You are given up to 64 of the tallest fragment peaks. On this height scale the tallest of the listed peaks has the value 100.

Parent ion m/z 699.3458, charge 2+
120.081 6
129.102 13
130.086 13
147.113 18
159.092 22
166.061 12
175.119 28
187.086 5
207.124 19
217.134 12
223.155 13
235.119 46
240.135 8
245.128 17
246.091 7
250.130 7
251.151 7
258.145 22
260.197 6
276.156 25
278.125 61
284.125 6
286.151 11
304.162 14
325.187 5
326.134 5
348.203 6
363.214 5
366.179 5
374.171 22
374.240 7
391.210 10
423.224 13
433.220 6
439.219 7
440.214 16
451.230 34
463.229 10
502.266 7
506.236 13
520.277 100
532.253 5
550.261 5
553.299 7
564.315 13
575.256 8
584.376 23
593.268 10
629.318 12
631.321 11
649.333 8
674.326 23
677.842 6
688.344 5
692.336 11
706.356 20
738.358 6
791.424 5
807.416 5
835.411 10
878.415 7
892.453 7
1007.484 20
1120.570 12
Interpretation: (carb)-PHIDSVWPFEK
How sure: 99%
PTMs: carbamylation on the N-terminus
Molecular formula: C66H92N16O18
Monoisotopic mass: 1396.6776 Da
Share of listed intensity explained: 60%
Cleavages seen: 10 of 10
Residues whose order the peaks leave open: none
Assigned peaks: 147.11 (y1); 276.16 (y2); 423.22 (y3); 520.28 (y4); 706.36 (y5); 892.45 (y7); 1007.48 (y8); 1120.57 (y9); 629.32 (y10^2+); 278.13 (b2); 391.21 (b3); 506.24 (b4); 593.27 (b5); 692.34 (b6); 878.42 (b7); 129.10 (y1-18); 130.09 (y1-17); 258.15 (y2-18); 502.27 (y4-18); 688.34 (y5-18); 575.26 (b5-18); 674.33 (b6-18); 250.13 (a2); 363.21 (a3); 217.13 (internal PF-28); 223.16 (internal HI-28); 245.13 (internal PF); 251.15 (internal HI); 366.18 (internal HID); 374.17 (internal PFE); 120.08 (Imm-F); 159.09 (Imm-W)

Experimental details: The sample derives from Homo sapiens. Sample conditions: clinical group: histologically normal; time: adult; material: monocytes; extract: basic reversed-phase peptide fractionation; method: basic reversed-phase fractionation, LTQ Orbitrap Elite; fraction: 25. Proteolytic enzyme: trypsin. Fragmentation | HCD.